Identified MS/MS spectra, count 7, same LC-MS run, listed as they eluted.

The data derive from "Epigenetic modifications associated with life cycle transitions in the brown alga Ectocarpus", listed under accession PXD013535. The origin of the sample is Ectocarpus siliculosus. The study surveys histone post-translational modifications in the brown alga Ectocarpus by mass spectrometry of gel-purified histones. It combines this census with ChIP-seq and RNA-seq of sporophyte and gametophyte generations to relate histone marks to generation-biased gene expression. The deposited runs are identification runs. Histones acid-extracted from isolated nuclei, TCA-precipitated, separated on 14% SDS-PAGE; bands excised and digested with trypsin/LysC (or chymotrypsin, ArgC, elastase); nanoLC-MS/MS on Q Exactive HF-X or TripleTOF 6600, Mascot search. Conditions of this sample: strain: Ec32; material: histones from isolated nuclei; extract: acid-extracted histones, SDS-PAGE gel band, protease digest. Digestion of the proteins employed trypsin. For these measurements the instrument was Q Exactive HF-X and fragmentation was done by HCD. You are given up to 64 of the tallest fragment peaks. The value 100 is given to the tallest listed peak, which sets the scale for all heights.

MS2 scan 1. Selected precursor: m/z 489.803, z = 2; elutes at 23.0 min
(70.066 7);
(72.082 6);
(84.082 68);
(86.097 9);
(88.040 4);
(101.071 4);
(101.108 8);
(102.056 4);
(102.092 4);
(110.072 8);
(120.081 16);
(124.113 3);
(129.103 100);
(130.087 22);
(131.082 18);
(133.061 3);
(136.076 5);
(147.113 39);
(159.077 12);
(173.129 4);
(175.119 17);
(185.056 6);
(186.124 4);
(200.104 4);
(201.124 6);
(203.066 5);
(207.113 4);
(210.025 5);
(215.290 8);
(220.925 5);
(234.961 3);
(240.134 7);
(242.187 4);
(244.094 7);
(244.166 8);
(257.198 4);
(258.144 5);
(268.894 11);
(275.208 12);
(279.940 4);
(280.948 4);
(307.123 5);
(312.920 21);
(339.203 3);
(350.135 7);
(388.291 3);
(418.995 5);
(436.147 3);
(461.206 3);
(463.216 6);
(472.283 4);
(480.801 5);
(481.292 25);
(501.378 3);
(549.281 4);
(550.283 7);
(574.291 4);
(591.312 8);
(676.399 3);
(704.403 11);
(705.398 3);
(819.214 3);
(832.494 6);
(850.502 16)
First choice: KGYELLKK, probability 99%
Cleavages seen: 6 of 7
Fragment matches:
147.113 → y_1 +K
275.208 → y_2 +K
388.291 → y_3 +L
501.378 → y_4 +L
850.502 → y_7 +GYE
186.124 → b_2 +KG
591.312 → b_5 +YEL
704.403 → b_6 +L
832.494 → b_7 +K
129.103 → y_1-H2O
130.087 → y_1-NH3
257.198 → y_2-H2O
461.206 → b_4-NH3
574.291 → b_5-NH3
101.108 → a_1
676.399 → a_6
480.801 → parent-H2O(2+)
481.292 → parent-NH3(2+)
350.135 → internal-GYE
463.216 → internal-GYEL
84.082 → immonium K-NH3
86.097 → immonium L/I
102.056 → immonium E
136.076 → immonium Y

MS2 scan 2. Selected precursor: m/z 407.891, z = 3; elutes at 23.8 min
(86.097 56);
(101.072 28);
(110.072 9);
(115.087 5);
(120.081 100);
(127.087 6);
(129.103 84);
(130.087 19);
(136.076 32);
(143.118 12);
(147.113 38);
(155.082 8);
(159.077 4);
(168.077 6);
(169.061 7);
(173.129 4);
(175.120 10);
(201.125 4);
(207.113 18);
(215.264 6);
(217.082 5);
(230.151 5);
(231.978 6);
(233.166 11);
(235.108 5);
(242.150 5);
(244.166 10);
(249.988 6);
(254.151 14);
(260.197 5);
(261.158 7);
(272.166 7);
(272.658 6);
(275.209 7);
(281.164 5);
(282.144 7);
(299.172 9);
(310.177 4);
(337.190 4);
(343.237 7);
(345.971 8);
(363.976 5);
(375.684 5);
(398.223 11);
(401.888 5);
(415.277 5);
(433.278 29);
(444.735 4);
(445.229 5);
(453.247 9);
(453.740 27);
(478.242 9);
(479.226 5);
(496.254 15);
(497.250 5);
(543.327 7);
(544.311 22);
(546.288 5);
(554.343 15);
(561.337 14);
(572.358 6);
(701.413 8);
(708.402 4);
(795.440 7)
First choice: QGIQSFQGTKK, probability 99%
Cleavages seen: 7 of 10
Fragment matches:
147.113 → y_1 +K
275.209 → y_2 +K
433.278 → y_4 +GT
561.337 → y_5 +Q
708.402 → y_6 +F
795.440 → y_7 +S
398.223 → y_7(2+)
299.172 → b_3 +QGI
129.103 → y_1-H2O
130.087 → y_1-NH3
543.327 → y_5-H2O
544.311 → y_5-NH3
272.166 → y_5-H2O(2+)
272.658 → y_5-NH3(2+)
453.247 → y_8-H2O(2+)
453.740 → y_8-NH3(2+)
168.077 → b_2-H2O
169.061 → b_2-NH3
281.164 → b_3-H2O
282.144 → b_3-NH3
496.254 → b_5-H2O
101.072 → a_1
401.888 → parent-H2O(3+)
159.077 → internal-GT
207.113 → internal-SF-CO
230.151 → internal-TK
235.108 → internal-SF
242.150 → internal-IQ
86.097 → immonium L/I
120.081 → immonium F

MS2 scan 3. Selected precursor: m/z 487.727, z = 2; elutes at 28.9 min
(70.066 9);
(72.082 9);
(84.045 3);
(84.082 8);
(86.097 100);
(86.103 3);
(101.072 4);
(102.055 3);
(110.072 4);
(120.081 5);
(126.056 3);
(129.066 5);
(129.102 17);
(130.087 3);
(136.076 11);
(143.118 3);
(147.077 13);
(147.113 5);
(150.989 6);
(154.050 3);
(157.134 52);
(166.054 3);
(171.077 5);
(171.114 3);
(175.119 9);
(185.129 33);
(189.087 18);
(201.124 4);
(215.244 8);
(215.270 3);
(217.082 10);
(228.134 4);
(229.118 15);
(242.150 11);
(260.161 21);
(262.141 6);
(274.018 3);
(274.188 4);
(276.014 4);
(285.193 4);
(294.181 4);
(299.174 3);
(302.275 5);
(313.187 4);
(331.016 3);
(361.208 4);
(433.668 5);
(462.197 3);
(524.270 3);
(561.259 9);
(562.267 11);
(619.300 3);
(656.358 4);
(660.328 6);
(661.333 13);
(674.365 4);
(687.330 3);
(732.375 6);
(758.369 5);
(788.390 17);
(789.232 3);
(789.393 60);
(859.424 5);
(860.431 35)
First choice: SEAYYVDK, probability 90%
Cleavages seen: 6 of 7
Fragment matches:
147.113 → y_1 +K
262.141 → y_2 +D
361.208 → y_3 +V
524.270 → y_4 +Y
687.330 → y_5 +Y
758.369 → y_6 +A
217.082 → b_2 +SE
129.102 → y_1-H2O
130.087 → y_1-NH3
189.087 → a_2
72.082 → immonium V
84.045 → immonium E-H2O
84.082 → immonium K-NH3
102.055 → immonium E
136.076 → immonium Y

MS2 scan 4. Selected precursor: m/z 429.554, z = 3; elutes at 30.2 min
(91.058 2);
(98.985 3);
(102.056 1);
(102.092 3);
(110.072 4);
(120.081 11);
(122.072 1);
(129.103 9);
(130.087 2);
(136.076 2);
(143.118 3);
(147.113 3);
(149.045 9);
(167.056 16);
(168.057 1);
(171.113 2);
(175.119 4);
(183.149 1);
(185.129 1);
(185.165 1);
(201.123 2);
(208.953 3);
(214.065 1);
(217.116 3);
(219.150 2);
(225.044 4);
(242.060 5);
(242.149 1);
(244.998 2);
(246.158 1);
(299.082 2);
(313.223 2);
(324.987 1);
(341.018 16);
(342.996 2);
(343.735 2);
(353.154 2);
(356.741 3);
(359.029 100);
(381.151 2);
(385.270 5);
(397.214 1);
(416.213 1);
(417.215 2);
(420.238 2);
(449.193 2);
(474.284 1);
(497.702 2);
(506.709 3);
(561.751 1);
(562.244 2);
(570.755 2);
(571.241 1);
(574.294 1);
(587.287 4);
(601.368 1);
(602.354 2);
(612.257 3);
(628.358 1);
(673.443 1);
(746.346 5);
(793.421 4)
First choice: LGADHPYTVGTR, probability 90%
Cleavages seen: 5 of 11
Fragment matches:
175.119 → y_1 +R
793.421 → y_7
397.214 → y_7(2+)
587.287 → y_11(2+)
171.113 → b_2 +LG
242.149 → b_3 +A
143.118 → a_2
110.072 → immonium H
136.076 → immonium Y

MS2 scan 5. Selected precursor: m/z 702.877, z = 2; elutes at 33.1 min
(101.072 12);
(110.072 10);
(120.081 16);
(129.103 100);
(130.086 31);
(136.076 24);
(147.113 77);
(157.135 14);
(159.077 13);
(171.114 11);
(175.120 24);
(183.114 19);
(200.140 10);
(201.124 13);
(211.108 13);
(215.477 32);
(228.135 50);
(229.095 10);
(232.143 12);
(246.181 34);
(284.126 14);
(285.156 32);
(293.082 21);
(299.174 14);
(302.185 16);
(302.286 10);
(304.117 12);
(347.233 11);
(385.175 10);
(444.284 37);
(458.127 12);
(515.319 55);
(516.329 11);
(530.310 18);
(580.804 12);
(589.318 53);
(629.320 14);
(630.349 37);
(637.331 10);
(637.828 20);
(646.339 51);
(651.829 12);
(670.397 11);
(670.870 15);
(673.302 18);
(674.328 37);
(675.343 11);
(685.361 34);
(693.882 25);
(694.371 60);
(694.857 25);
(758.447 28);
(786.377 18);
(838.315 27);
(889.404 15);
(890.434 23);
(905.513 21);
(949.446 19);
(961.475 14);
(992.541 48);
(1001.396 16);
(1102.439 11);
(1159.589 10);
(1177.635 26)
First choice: LNGQSFKDAPTVK, probability 99%
Cleavages seen: 12 of 12
Fragment matches:
147.113 → y_1 +K
246.181 → y_2 +V
347.233 → y_3 +T
444.284 → y_4 +P
515.319 → y_5 +A
630.349 → y_6 +D
758.447 → y_7 +K
905.513 → y_8 +F
992.541 → y_9 +S
1177.635 → y_11 +GQ
589.318 → y_11(2+)
646.339 → y_12(2+) +N
228.135 → b_2 +LN
285.156 → b_3 +G
890.434 → b_8
961.475 → b_9 +A
1159.589 → b_11 +PT
129.103 → y_1-H2O
130.086 → y_1-NH3
580.804 → y_11-NH3(2+)
637.331 → y_12-H2O(2+)
637.828 → y_12-NH3(2+)
211.108 → b_2-NH3
200.140 → a_2
693.882 → parent-H2O(2+)
694.371 → parent-NH3(2+)
183.114 → internal-TV-H2O
201.124 → internal-TV
284.126 → internal-DAP
385.175 → internal-DAPT
101.072 → immonium Q
120.081 → immonium F

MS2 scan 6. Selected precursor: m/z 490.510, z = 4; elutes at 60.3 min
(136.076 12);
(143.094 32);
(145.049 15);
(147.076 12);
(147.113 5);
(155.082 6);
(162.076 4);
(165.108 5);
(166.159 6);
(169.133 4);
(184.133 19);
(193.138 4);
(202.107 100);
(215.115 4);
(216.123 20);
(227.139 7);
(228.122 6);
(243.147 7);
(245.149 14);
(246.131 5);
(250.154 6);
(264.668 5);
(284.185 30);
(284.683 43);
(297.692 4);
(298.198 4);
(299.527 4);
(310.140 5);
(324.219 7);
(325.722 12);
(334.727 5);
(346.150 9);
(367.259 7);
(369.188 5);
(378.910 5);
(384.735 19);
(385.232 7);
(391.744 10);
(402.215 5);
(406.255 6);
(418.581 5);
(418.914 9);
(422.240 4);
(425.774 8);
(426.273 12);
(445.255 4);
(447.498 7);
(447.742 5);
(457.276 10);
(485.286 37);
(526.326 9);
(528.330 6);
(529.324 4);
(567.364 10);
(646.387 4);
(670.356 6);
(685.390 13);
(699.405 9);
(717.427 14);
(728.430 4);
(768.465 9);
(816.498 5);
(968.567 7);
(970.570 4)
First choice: DGPEDKFSLGPVAERLTK, probability 90%
Cleavages seen: 7 of 17
Fragment matches:
147.113 → y_1 +K
646.387 → y_5
717.427 → y_6 +A
816.498 → y_7 +V
457.276 → y_8(2+) +P
970.570 → y_9 +G
447.498 → y_16(4+)

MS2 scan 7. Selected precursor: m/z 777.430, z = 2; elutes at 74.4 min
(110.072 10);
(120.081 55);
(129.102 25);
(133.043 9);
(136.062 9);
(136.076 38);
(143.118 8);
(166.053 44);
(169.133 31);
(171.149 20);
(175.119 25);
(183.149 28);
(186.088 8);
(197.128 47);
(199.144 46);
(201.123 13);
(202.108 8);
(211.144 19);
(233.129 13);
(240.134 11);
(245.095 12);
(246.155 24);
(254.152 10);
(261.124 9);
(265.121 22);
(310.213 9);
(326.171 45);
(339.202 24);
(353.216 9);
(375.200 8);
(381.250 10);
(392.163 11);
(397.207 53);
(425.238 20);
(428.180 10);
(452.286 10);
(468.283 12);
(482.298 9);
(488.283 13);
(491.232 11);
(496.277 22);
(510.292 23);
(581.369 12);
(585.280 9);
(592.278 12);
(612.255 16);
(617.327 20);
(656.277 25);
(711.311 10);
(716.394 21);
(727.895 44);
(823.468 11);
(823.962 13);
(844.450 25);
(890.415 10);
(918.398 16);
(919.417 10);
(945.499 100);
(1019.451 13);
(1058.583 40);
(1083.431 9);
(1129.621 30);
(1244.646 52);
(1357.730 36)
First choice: VPLDAITQVELEAR, probability 99%
Cleavages seen: 13 of 13
Fragment matches:
175.119 → y_1 +R
246.155 → y_2 +A
375.200 → y_3 +E
488.283 → y_4 +L
617.327 → y_5 +E
716.394 → y_6 +V
844.450 → y_7 +Q
945.499 → y_8 +T
1058.583 → y_9 +I
1129.621 → y_10 +A
1244.646 → y_11 +D
1357.730 → y_12 +L
727.895 → y_13(2+) +P
197.128 → b_2 +VP
310.213 → b_3 +L
425.238 → b_4 +D
496.277 → b_5 +A
169.133 → a_2
468.283 → a_5
183.149 → internal-PL-CO
211.144 → internal-PL
326.171 → internal-PLD
397.207 → internal-PLDA
510.292 → internal-PLDAI